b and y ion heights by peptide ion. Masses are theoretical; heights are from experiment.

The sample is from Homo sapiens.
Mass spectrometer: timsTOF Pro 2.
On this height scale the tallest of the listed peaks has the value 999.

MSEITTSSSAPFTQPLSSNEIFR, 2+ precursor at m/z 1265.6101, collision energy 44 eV
1) 435.271:592 "y3"
2) 663.302:999 "b6"
3) 678.357:907 "y5"
4) 852.421:447 "y7"
5) 924.398:920 "b9"
6) 995.435:697 "b10"
7) 1062.558:828 "y9"
8) 1190.616:697 "y10"
9) 1291.664:565 "y11"
10) 1468.662:250 "b14"
11) 1535.785:381 "y13"

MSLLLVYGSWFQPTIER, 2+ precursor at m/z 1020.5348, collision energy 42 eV
1) 304.162:999 "y2"
2) 417.246:842 "y3"
3) 445.248:942 "b4"
4) 558.332:714 "b5"
5) 615.346:657 "y5"
6) 657.400:485 "b6"
7) 743.405:685 "y6"
8) 820.464:928 "b7"
9) 877.485:557 "b8"
10) 890.473:442 "y7"
11) 964.517:171 "b9"
12) 1076.552:457 "y8"
13) 1163.584:514 "y9"
14) 1220.606:814 "y10"
15) 1383.669:500 "y11"
16) 1482.738:300 "y12"

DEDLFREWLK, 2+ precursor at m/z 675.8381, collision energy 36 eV
1) 245.077:66 "b2"
2) 260.197:301 "y2"
3) 360.104:852 "b3"
4) 446.276:433 "y3"
5) 473.188:999 "b4"
6) 620.256:220 "b5"
7) 731.420:330 "y5"
8) 776.357:404 "b6"
9) 878.488:536 "y6"
10) 905.400:955 "b7"
11) 991.572:448 "y7"
12) 1091.479:676 "b8"
13) 1106.599:389 "y8"
14) 1204.563:345 "b9"